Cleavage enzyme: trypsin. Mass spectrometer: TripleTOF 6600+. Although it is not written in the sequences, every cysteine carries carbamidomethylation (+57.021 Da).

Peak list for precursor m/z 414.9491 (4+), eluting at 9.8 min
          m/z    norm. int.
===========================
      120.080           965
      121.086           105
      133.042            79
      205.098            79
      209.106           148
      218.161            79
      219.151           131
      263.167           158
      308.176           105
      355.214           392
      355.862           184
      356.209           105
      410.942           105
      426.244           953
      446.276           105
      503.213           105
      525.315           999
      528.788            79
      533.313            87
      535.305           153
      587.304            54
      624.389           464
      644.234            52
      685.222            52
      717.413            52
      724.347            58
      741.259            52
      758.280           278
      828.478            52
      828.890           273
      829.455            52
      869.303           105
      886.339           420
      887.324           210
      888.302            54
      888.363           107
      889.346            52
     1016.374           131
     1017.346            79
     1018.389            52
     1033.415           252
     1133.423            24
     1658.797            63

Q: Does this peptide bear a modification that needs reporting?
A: No, none to report.

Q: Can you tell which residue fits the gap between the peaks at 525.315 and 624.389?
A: Taking the difference yields 99.074, in agreement with valine (V), residue mass 99.068.

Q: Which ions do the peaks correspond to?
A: 525.315: y5; 120.080: imm. F; 426.244: y4; 624.389: y6; 886.339: b8; 355.214: y3; 758.280: b6; 1033.415: b9; 263.167: y5^2; 209.106: internal AH; 1016.374: b9-NH3; 308.176: internal VAH; 869.303: b8-NH3; 133.042: a1; 205.098: internal GF; 587.304: y11^2; 644.234: b5; 741.259: b6-NH3; 828.478: y8

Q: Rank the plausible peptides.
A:
#1 CSHVCNAGFVVAHAK (0.99)

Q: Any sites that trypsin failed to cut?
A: None.

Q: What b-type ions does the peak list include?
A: b5, b6, b8 and b9.

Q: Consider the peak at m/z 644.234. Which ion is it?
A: Identity of m/z 644.234: b5 - the first 5 residues (CSHVC), charge 1+.

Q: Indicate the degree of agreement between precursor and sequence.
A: The m/z calculates to 414.9488, so the error is +0.7 ppm.